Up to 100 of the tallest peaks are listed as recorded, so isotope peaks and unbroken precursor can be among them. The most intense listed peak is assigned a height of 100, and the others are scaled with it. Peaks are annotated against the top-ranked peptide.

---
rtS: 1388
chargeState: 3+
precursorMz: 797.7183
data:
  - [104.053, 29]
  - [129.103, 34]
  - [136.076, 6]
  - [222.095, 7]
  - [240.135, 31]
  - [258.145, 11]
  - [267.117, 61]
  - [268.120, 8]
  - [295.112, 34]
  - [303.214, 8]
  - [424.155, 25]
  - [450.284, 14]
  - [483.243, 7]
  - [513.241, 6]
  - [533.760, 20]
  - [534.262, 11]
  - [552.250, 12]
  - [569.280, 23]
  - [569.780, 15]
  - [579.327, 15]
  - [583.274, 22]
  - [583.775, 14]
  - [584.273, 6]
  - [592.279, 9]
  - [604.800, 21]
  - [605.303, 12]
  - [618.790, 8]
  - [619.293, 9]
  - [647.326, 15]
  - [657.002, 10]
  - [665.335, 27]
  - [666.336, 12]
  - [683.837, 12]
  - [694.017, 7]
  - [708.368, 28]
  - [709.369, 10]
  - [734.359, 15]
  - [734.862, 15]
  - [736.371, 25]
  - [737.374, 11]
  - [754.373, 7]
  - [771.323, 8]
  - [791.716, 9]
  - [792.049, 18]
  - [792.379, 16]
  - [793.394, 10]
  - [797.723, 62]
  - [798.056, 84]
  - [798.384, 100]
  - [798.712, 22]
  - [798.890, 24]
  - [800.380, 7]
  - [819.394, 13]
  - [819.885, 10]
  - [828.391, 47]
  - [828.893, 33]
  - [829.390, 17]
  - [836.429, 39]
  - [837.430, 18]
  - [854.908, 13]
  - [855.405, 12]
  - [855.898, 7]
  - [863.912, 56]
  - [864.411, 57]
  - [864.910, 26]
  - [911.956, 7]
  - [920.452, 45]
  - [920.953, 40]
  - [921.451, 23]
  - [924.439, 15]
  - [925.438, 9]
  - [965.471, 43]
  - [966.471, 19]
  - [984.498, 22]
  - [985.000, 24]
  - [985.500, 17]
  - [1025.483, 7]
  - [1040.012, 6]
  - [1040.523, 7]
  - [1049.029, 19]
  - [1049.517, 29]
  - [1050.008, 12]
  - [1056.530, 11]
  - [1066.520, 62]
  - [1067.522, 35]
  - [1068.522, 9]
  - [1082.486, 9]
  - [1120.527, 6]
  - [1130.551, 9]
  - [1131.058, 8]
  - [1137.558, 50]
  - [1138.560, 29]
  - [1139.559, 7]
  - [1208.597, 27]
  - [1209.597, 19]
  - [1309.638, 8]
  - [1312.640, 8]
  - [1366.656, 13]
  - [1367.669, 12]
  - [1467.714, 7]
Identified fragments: 104.053 (Imm-M); 129.103 (y1-H2O); 136.076 (Imm-Y); 240.135 (internal EK-H2O); 258.145 (internal EK); 267.117 (a2); 268.120 (a2 isotope); 295.112 (b2); 303.214 (y2); 424.155 (b3); 450.284 (y3); 483.243 (y7²⁺); 513.241 (b9²⁺); 533.760 (y8²⁺); 534.262 (y8²⁺ isotope); 552.250 (b4); 569.280 (y9²⁺); 569.780 (y9²⁺ isotope); 579.327 (y4); 583.274 (b11-H2O²⁺); 583.775 (b11-H2O²⁺ isotope); 584.273 (b11-H2O²⁺ 2nd isotope); 592.279 (b11²⁺); 604.800 (y10²⁺); 605.303 (y10²⁺ isotope); 618.790 (b12-H2O²⁺); 619.293 (b12-H2O²⁺ isotope); 647.326 (b5-H2O); 665.335 (b5); 666.336 (b5 isotope); 683.837 (y12²⁺); 708.368 (y5); 709.369 (y5 isotope); 734.359 (y13²⁺); 734.862 (y13²⁺ isotope); 736.371 (b6); 737.374 (b6 isotope); 791.716 (p-H2O³⁺); 792.049 (p-NH3³⁺); 792.379 (p-NH3³⁺ isotope); 793.394 (b7); 797.723 (p³⁺); 798.056 (p³⁺ isotope); 798.384 (p³⁺ 2nd isotope); 798.712 (p³⁺ 3rd isotope); 819.394 (y6-NH3); 819.885 (y15-NH3²⁺); 828.391 (y15²⁺); 828.893 (y15²⁺ isotope); 829.390 (y15²⁺ 2nd isotope); 836.429 (y6); 837.430 (y6 isotope); 854.908 (y16-H2O²⁺); 855.405 (y16-H2O²⁺ isotope); 863.912 (y16²⁺); 864.411 (y16²⁺ isotope); 864.910 (y16²⁺ 2nd isotope); 920.452 (y17²⁺); 920.953 (y17²⁺ isotope); 921.451 (y17²⁺ 2nd isotope); 924.439 (b8); 925.438 (b8 isotope); 965.471 (y7); 966.471 (y7 isotope); 984.498 (y18²⁺); 985.000 (y18²⁺ isotope); 985.500 (y18²⁺ 2nd isotope); 1025.483 (b9); 1040.012 (y19-H2O²⁺); 1049.029 (y19²⁺); 1066.520 (y8); 1067.522 (y8 isotope); 1068.522 (y8 2nd isotope); 1120.527 (y9-NH3); 1130.551 (y20²⁺); 1131.058 (y20²⁺ isotope); 1137.558 (y9); 1138.560 (y9 isotope); 1139.559 (y9 2nd isotope); 1208.597 (y10); 1209.597 (y10 isotope); 1309.638 (y11); 1366.656 (y12); 1367.669 (y12 isotope); 1467.714 (y13)
Ranked matches:
* MYEKLAGMTGTAATEQEEFRK [0.99]
Chemical formula: C102H163N27O35S2
Calculated mass: 2390.1246 Da
Precursor error: +3.5 ppm
Intensity explained: 92%
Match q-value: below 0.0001
From protein: Protein translocase subunit SecA (secA, A0A1M6BYY3)
Position in protein: 363-383

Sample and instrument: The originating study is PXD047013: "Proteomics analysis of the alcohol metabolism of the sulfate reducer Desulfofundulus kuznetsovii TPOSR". The sample was sourced from Desulfofundulus sp. TPOSR. Recorded for this sample: strain: TPOSR (DSM 110707); genome: GCF_011393055.1; material: cells; treatment: lactate (20 mM) as electron donor; time: mid-exponential phase. The digesting enzyme was trypsin. Data were collected with HCD fragmentation on Orbitrap Exploris 480.